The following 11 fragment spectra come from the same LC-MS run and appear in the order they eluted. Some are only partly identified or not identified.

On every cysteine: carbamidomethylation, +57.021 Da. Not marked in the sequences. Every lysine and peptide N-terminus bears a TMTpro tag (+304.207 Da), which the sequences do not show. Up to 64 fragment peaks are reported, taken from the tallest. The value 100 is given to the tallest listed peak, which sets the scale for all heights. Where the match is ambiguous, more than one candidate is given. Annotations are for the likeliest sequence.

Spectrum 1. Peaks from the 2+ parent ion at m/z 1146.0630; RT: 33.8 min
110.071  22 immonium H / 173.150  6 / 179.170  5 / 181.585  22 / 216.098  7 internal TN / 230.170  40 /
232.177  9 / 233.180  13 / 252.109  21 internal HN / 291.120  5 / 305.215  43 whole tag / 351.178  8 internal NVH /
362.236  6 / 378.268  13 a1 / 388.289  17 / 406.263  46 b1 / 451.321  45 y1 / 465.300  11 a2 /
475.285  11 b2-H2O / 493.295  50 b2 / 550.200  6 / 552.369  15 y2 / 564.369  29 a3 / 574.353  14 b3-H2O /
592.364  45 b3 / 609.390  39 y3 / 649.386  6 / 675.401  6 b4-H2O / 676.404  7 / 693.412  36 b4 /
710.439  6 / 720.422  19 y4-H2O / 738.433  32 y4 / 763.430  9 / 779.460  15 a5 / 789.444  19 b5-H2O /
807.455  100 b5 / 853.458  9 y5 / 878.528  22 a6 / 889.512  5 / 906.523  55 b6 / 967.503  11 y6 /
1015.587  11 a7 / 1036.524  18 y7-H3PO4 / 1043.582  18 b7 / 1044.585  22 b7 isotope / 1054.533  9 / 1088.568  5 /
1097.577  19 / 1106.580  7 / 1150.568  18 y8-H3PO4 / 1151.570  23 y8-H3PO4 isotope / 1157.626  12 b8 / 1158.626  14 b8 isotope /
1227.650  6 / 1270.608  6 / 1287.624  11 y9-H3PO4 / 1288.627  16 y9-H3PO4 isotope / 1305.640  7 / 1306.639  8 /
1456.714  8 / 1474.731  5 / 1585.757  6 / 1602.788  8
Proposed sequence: TSVTNVHNS[Phospho]NDEGTK
ID confidence: very strong
Molecular formula: C79[13C]14H154N23[15N]4O37P | Theoretical neutral mass: 2290.1088 Da | Bond coverage: 14 of 14 | Protein: Polyadenylate-binding protein-interacting protein 1, putative (PF3D7_1107300, Q8IIS9) | Observed mass: 2290.111 Da

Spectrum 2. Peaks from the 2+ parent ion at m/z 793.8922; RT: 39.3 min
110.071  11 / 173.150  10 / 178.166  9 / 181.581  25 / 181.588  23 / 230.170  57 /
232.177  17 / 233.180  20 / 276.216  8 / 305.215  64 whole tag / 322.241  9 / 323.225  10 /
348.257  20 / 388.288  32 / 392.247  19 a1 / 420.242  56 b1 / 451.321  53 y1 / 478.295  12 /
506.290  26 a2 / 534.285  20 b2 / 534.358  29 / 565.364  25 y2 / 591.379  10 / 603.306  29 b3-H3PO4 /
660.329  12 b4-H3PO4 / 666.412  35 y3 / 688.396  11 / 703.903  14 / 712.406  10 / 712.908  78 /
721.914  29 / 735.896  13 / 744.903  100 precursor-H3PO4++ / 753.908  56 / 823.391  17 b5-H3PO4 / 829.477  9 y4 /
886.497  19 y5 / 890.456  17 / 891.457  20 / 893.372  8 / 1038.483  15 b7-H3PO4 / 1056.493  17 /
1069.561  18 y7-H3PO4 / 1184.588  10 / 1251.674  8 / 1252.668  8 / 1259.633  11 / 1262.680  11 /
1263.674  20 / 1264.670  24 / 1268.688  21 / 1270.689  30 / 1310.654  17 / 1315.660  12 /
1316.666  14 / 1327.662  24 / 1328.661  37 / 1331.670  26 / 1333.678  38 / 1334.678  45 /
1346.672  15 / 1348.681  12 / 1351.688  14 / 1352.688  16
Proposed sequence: DNS[Phospho]GYTNK
ID confidence: very strong
Molecular formula: C52[13C]14H106N13[15N]4O25P | Theoretical neutral mass: 1585.7634 Da | Bond coverage: 7 of 7 | Protein: Protein DOP1 homolog PFC0245c (PFC0245c, O97239) | Observed mass: 1585.770 Da

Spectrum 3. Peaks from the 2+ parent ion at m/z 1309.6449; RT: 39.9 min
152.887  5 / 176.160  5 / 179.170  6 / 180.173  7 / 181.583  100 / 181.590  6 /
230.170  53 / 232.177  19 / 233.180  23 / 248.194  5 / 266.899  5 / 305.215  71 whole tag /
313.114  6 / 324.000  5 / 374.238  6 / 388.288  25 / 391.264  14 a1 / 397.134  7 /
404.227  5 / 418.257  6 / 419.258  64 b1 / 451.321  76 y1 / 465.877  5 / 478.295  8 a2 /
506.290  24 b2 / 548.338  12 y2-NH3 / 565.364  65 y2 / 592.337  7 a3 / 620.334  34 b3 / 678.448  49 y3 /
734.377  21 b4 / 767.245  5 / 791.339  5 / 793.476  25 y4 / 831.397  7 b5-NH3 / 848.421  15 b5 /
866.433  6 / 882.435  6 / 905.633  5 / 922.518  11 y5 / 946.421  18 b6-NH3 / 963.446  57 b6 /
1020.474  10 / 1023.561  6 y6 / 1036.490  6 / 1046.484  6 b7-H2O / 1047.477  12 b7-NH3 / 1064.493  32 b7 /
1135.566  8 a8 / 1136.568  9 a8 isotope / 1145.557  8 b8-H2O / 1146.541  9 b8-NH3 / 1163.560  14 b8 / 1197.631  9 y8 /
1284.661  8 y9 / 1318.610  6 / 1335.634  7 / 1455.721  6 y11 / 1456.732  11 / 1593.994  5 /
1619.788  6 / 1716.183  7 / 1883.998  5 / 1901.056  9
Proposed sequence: NSNNNDTVGNSSSTEDINK
ID confidence: very strong
Molecular formula: C92[13C]14H174N28[15N]4O44 | Theoretical neutral mass: 2617.2713 Da | Bond coverage: 16 of 18 | Protein: GYF domain-containing protein (PF3D7_0604500, C6KSP3) | Observed mass: 2617.275 Da

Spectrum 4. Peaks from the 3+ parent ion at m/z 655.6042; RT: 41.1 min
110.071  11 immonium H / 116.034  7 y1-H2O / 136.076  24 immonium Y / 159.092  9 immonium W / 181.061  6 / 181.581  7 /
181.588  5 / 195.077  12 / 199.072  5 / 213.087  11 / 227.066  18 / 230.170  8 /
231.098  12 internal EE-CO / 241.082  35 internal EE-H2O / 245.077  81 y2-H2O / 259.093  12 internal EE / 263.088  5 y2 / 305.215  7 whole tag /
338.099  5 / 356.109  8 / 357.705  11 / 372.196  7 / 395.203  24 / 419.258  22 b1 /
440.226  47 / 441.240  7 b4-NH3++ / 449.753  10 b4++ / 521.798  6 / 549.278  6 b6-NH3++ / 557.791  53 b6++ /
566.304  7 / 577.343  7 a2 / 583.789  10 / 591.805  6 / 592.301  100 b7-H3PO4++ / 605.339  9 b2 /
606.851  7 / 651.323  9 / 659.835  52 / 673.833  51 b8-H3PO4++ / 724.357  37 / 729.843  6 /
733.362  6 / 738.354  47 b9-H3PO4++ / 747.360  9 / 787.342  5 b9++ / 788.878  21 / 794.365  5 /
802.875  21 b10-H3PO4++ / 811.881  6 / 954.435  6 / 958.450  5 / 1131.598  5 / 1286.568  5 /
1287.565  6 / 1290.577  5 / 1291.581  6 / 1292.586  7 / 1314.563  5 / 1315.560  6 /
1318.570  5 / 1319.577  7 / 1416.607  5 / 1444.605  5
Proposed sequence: NWHRTDS[Phospho]YEEED
ID confidence: very strong
Molecular formula: C74[13C]7H115N20[15N]2O33P | Theoretical neutral mass: 1963.7910 Da | Bond coverage: 6 of 11 | Protein: Dynamin-like protein, putative (PF3D7_1218500, Q8I5M3) | Observed mass: 1963.791 Da

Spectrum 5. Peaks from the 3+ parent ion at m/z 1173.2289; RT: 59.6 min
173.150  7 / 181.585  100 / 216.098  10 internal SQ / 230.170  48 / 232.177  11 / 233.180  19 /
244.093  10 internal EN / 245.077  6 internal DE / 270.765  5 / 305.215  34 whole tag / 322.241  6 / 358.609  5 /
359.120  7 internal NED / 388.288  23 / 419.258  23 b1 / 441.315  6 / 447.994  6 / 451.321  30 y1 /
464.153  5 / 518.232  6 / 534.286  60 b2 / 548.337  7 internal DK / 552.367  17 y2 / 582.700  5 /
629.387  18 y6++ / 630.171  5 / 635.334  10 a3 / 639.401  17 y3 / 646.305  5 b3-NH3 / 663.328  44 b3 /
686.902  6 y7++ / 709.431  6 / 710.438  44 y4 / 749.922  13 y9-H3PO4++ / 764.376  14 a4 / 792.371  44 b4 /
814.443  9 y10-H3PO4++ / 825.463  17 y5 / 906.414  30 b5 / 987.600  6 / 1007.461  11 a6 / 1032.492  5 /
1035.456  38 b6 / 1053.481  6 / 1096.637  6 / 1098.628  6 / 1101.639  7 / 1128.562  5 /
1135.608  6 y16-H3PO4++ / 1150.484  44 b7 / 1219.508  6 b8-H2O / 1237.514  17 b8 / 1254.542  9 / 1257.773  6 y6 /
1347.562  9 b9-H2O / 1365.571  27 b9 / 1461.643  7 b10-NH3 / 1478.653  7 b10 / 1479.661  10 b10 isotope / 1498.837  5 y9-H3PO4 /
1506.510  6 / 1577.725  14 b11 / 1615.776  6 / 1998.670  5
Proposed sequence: NDEENEDSQLVTNEGS[Phospho]DKDASTK
ID confidence: very strong
Molecular formula: C122[13C]21H233N32[15N]6O61P | Theoretical neutral mass: 3516.6563 Da | Bond coverage: 18 of 22 | Protein: Kelch domain-containing protein, putative (PF3D7_1468100, Q8IKF6) | Observed mass: 3516.665 Da

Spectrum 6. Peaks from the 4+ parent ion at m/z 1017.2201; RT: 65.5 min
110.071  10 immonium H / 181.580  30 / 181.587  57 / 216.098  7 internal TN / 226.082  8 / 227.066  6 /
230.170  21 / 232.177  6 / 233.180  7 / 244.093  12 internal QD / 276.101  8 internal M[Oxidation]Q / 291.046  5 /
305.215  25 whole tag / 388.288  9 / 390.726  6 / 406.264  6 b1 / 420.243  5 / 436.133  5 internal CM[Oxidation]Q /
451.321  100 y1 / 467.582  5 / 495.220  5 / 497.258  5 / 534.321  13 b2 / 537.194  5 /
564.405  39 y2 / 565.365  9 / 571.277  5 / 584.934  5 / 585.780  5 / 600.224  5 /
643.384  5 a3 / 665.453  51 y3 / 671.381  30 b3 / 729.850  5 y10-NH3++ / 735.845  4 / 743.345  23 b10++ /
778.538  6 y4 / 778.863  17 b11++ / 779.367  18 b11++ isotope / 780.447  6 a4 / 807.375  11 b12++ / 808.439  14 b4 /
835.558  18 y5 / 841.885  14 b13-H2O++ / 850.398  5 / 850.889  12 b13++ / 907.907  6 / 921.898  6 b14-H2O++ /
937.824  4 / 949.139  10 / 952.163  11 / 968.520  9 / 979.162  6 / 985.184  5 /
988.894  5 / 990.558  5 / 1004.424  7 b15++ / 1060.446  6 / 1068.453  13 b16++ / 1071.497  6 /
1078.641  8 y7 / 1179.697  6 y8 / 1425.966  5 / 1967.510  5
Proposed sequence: TQHHNSCTTNAGSCM[Oxidation]QIQDVS[Phospho]ETNEGLTLK
ID confidence: strong
Could also be: TQHHNSCTTNAGSCM[Oxidation]QIQDVSET[Phospho]NEGLTLK (very weak)
The site of the modification is ambiguous.
Molecular formula: C149[13C]14H268N45[15N]4O63PS3 | Theoretical neutral mass: 4064.8524 Da | Bond coverage: 17 of 29 | Protein: Uncharacterized protein (PF3D7_1216400, Q8I5P3) | Observed mass: 4064.851 Da

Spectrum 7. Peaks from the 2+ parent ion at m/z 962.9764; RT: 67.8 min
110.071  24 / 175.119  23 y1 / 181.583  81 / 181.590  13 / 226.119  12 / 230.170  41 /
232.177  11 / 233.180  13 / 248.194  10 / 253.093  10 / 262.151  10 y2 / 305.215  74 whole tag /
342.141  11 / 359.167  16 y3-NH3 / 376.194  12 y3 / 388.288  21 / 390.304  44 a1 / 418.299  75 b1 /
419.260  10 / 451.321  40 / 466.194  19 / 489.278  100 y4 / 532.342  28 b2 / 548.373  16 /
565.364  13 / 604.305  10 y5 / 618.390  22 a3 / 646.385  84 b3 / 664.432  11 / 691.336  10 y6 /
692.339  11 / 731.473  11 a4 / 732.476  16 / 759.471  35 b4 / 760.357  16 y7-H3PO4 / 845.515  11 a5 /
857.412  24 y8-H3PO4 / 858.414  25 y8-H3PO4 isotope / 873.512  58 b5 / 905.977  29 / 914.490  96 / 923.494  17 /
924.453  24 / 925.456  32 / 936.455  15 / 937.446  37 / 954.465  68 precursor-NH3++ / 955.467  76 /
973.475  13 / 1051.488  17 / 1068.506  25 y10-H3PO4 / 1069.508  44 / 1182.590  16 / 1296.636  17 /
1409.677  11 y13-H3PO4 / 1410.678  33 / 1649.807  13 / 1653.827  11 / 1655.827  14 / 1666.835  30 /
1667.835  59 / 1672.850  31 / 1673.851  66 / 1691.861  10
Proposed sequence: INNINPPS[Phospho]SDINSR
ID confidence: moderate
Could also be: INNINPPSS[Phospho]DINSR (very weak)
The site of the modification is ambiguous.
Protein: K Homology domain-containing protein (PF3D7_1359600, A0A5K1K8U0) | Observed mass: 1923.938 Da

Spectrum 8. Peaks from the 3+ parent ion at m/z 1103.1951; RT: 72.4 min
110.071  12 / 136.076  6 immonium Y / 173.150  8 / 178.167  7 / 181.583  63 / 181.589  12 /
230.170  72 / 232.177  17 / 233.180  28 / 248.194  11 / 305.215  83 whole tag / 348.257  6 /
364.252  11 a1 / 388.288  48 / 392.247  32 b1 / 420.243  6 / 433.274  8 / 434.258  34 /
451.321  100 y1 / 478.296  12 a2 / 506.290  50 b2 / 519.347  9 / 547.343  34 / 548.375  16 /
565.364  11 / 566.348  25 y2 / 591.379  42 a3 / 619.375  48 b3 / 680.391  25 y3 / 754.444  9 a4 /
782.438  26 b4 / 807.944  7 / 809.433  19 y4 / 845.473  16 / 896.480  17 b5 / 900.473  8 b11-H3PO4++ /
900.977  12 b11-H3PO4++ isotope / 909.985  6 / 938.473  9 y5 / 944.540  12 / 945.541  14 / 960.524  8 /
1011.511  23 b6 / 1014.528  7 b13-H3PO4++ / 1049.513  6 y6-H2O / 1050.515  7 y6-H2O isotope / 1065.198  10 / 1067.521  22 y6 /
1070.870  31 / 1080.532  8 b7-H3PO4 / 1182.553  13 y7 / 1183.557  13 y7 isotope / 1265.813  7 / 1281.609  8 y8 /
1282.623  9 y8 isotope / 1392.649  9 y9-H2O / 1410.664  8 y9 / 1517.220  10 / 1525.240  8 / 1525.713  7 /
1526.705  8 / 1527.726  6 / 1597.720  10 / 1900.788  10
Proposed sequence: SNIYNDS[Phospho]TKADEVDEEENDK
ID confidence: strong
Could also be: SNIYNDST[Phospho]KADEVDEEENDK (very weak)
The site of the modification is ambiguous.
Molecular formula: C117[13C]21H219N28[15N]6O56P | Theoretical neutral mass: 3306.5598 Da | Bond coverage: 15 of 19 | Protein: Chromodomain-helicase-DNA-binding protein 1 homolog, putative (PF3D7_1023900, Q8IJG6) | Observed mass: 3306.563 Da

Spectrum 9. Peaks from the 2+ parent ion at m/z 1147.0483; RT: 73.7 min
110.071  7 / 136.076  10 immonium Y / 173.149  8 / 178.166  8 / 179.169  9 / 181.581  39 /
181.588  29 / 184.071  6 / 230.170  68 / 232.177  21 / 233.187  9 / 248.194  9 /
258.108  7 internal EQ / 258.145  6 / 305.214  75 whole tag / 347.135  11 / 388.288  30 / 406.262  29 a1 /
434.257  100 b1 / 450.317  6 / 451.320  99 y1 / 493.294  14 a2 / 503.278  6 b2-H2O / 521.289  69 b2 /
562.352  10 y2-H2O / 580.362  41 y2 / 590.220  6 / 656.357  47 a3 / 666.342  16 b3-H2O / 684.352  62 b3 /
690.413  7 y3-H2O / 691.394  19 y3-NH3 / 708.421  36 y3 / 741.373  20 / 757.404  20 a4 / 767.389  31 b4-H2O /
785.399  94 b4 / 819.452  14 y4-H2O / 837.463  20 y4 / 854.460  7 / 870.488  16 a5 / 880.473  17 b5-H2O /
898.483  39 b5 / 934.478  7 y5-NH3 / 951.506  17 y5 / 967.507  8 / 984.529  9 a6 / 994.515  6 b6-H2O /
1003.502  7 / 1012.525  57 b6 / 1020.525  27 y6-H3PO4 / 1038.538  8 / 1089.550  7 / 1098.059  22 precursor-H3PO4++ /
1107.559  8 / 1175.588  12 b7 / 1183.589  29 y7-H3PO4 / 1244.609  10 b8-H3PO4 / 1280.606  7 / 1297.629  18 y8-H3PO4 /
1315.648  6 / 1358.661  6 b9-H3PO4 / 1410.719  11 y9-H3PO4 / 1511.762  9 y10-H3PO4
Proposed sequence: ESYTLNYS[Phospho]NEQEK
ID confidence: very strong
Molecular formula: C84[13C]14H152N19[15N]4O37P | Theoretical neutral mass: 2292.0808 Da | Bond coverage: 12 of 12 | Protein: Uncharacterized protein (PF3D7_0928200, Q8I2M7) | Observed mass: 2292.082 Da

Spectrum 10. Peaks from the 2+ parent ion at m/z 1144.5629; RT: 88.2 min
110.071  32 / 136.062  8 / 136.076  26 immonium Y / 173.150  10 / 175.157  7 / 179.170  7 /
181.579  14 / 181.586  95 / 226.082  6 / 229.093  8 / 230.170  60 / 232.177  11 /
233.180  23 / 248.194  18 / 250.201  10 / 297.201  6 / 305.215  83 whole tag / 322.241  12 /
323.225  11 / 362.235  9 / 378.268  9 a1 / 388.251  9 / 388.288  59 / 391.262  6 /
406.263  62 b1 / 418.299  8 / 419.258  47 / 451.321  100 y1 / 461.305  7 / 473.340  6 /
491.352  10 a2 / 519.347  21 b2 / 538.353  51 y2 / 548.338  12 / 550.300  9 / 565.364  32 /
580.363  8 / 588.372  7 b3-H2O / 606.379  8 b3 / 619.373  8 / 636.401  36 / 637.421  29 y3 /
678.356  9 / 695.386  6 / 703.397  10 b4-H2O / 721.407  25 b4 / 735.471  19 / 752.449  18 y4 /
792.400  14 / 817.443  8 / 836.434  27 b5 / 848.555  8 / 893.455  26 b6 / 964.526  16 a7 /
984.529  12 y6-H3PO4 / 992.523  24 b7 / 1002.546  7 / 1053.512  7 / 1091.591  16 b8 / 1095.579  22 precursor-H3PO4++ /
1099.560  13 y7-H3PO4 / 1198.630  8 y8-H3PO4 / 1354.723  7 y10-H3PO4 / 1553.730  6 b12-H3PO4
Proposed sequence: TISDDGVVDS[Phospho]YDVSK
ID confidence: very strong
Molecular formula: C83[13C]14H157N18[15N]4O38P | Theoretical neutral mass: 2287.1118 Da | Bond coverage: 12 of 14 | Protein: Mannose-6-phosphate isomerase, putative (PF3D7_0801800, Q8IAL6) | Observed mass: 2287.111 Da

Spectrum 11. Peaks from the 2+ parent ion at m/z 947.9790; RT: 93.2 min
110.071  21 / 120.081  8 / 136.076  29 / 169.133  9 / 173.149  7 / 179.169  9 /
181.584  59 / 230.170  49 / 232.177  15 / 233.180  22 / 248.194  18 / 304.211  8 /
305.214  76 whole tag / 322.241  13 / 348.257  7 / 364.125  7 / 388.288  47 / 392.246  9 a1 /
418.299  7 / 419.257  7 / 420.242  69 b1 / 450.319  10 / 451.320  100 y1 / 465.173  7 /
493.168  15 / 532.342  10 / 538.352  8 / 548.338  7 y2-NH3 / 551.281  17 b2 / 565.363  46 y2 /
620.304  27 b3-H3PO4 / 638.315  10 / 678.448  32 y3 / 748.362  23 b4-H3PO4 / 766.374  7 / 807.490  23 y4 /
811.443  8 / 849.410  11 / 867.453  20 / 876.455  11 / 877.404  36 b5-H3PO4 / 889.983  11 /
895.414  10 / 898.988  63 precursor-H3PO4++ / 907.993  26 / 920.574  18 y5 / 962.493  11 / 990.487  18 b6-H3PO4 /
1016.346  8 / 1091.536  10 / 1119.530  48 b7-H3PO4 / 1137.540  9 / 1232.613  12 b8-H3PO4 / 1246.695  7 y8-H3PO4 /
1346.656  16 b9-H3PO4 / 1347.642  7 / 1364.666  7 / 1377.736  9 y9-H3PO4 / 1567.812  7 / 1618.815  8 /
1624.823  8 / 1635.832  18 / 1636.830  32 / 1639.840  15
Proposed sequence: DMS[Phospho]QELELNK
ID confidence: very strong
Molecular formula: C65[13C]14H134N15[15N]4O29PS | Theoretical neutral mass: 1893.9404 Da | Bond coverage: 7 of 9 | Protein: Acyl-CoA synthetase (PF3D7_0731600, Q8I6Z1) | Observed mass: 1893.943 Da

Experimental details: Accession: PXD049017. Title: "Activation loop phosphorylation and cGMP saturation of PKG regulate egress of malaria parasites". The sample originates from Plasmodium falciparum 3D7. The study examines how stimulation loop phosphorylation (T695) and cGMP binding regulate the Plasmodium falciparum cGMP-dependent protein kinase PKG during egress. Schizonts from a PKG-GFP control line and rapamycin-treated T695A and T695E mutant lines were synchronised with compound 2, released for 15 minutes, and profiled by TMTpro 18-plex phosphoproteomics. All conditions are mixed in each run. Saponin-lysed schizonts, urea extraction, LysC/trypsin digestion, TMTpro 18-plex labelling, SMOAC (TiO2 and Fe-NTA) phosphopeptide enrichment, high-pH reversed-phase fractionation; nanoLC on 50 cm EASY-Spray column, Orbitrap DDA with HCD MS2 and SPS MS3. The sample: strain: 3D7; material: schizonts; treatment: compound 2 for 2 h then washout for 15 min; extract: phosphopeptides (SMOAC TiO2 and Fe-NTA), high pH reversed-phase fraction; tmt mix: PKG-GFP control, pkg T695A and pkg T695E lines (rapamycin treated), 3 biological x 2 technical replicates; fraction: 4. Proteins were cut into peptides with trypsin. The peptide ions were fragmented by HCD; the mass spectrometer was Orbitrap Eclipse.